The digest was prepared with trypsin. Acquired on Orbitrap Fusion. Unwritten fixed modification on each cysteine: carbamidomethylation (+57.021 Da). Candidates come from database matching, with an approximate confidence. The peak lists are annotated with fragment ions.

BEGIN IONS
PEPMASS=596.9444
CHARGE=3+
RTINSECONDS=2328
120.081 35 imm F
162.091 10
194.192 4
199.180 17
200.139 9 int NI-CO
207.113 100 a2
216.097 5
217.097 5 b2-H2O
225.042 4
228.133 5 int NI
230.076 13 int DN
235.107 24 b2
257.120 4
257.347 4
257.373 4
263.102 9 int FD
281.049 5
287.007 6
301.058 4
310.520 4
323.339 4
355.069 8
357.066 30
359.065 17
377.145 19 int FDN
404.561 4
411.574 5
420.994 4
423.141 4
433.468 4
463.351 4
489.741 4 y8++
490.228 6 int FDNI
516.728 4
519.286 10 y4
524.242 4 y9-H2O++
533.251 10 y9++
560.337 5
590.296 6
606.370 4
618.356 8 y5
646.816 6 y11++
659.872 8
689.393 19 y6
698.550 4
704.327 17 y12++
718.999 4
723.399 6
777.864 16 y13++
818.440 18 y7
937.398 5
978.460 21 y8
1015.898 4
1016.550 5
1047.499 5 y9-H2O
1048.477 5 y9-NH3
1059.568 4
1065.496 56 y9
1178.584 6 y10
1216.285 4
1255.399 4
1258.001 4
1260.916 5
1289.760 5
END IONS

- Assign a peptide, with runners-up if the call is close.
  SFFDNISCEAVERSK
Probability: 99%

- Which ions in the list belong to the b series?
  b2.

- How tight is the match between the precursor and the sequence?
  The m/z calculates to 596.9456, so the error is -1.9 ppm.

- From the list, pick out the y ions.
  y4, y5, y6, y7, y8, y9, y10, y11, y12 and y13.